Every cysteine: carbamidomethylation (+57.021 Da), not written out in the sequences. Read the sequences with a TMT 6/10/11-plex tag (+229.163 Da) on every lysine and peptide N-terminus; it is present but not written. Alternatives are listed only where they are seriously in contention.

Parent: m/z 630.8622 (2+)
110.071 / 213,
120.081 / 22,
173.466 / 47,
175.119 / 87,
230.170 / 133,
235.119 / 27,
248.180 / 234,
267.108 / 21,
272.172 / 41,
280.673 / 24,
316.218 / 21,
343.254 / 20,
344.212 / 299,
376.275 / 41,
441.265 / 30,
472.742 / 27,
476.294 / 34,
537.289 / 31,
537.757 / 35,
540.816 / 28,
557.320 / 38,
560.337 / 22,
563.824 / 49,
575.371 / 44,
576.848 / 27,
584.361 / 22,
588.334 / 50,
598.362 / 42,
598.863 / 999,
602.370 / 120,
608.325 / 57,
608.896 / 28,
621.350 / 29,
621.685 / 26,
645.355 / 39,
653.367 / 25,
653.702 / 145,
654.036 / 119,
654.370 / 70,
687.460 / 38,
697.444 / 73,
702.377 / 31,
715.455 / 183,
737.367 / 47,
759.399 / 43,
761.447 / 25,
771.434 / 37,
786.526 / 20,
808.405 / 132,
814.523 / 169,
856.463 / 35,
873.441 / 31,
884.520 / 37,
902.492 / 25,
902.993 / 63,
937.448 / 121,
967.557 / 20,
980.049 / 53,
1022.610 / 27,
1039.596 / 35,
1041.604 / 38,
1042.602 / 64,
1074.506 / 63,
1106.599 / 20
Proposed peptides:
#1 M(+15.99)LGLTPVER (prob. 90%)
Formula: C52[13C]4H98N13[15N]O16S
Theoretical neutral mass: 1259.7110 Da
Backbone bonds with an ion: 4 of 8
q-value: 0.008
Taxon: Chaetomium thermophilum
Labelled peaks: y1 at 175.119 | y7 at 771.434 | y8 at 884.520 | b5 at 761.447 | b5-CH4SO at 697.444 | b8-CH4SO at 1022.610 | p-CH4SO 2+ at 598.863 | cleaved tag at 230.170
Another precursor seems to contribute: ITGTLVHEAEAHQPR [z=3] - y2 at 272.172 | y4 at 537.289 | b4 at 602.370 | y5 at 608.325 | b5 at 715.455 | y6 at 737.367 | y7 at 808.405 | b6 at 814.523 | y8 at 937.448 | y9 at 1074.506

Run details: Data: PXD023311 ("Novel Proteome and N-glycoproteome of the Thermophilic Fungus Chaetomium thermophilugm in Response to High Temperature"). The origin of the sample is Thermochaetoides thermophila. Recorded for this sample: strain: CGMCC 3.17990; material: mycelium; medium: CCM medium; time: 3 days growth; temperature: 30, 50 and 55 °C mixed in one TMT set; fraction: 16. For digestion, trypsin was used. The mass spectrometer used was Q Exactive Plus, with HCD as the fragmentation method.